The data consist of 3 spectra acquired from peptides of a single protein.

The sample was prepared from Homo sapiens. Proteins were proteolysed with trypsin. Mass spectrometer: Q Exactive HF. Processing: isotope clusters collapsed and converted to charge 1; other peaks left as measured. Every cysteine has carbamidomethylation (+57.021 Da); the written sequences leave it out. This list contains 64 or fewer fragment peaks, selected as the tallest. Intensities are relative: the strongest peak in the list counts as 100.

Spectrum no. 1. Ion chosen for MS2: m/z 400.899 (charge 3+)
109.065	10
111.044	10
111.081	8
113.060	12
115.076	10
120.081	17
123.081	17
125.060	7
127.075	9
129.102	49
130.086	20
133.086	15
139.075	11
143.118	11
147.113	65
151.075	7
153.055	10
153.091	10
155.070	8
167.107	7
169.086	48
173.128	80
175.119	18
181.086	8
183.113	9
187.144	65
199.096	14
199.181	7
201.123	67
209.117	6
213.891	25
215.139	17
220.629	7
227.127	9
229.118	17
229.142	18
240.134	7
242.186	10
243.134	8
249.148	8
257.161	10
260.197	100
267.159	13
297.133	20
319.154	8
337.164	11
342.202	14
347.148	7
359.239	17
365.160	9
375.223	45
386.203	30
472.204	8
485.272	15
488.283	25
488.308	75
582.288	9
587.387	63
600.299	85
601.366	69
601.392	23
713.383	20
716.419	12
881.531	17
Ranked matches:
1) KQEVDILDLK, probability 99%
Identified fragments: y2 260.197, b5 600.299, y4 488.308, y1 147.113, y1-H2O 129.102, y3 375.223, b3 386.203, y5 601.392, y1-NH3 130.086, b6 713.383, b2-H2O++ 120.081, b4 485.272, int DIL 342.202, y6 716.419, y2-H2O 242.186, b2 257.161, b5-H2O 582.288, int QEVD 472.204, b2-NH3 240.134

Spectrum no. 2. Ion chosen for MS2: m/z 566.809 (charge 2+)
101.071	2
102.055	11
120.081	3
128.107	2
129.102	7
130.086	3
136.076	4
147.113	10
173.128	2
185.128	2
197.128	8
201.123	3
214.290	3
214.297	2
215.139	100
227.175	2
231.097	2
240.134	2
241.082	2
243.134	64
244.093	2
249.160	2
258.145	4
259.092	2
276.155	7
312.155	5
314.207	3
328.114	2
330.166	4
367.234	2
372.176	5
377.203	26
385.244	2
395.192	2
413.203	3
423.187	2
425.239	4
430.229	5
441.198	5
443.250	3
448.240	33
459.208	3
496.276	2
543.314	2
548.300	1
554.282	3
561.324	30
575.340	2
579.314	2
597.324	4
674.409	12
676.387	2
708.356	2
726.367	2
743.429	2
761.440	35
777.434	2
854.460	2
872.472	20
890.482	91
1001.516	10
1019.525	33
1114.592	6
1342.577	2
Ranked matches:
1) LEESLLATEK, probability 99%
Identified fragments: a2 215.139, y8 890.482, b2 243.134, y7 761.440, y4 448.240, y9 1019.525, y5 561.324, y3 377.203, y8-H2O 872.472, y6 674.409, immonium E 102.055, y9-H2O 1001.516, y1 147.113, y2 276.155, y1-H2O 129.102, b4-H2O 441.198, b3 372.176, y4-H2O 430.229, int ESL-H2O 312.155, int ESL 330.166, y2-H2O 258.145, y1-NH3 130.086, int ESLL 443.250, int SL 201.123, b5-H2O 554.282, int SLL 314.207, b4 459.208, y5-H2O 543.314, int EE 259.092, int SL-CO 173.128, y7-H2O 743.429, int TE 231.097, int LA 185.128, int EE-H2O 241.082, int LL 227.175, int SLLA 385.244

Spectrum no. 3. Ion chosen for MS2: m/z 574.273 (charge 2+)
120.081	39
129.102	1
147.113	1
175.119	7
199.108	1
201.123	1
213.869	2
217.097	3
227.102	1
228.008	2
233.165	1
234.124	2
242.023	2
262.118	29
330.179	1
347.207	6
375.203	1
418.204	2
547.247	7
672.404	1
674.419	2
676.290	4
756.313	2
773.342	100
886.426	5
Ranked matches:
1) GGFLPEEQDR, probability 99%
Identified fragments: y6 773.342, immonium F 120.081, b3 262.118, y4 547.247, y1 175.119, a4 347.207, y7 886.426, y5 676.290, y3 418.204, y6-NH3 756.313, a3 234.124, b4 375.203, int PE 227.102, int PE-CO 199.108

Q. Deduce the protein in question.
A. Kinesin-like protein KIF15 (KIF15, Q9NS87).

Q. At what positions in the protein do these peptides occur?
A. GGFLPEEQDR (479-488), LEESLLATEK (959-968), KQEVDILDLK (1035-1044).

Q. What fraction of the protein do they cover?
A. Sequence coverage: 30/1388 residues, 2%.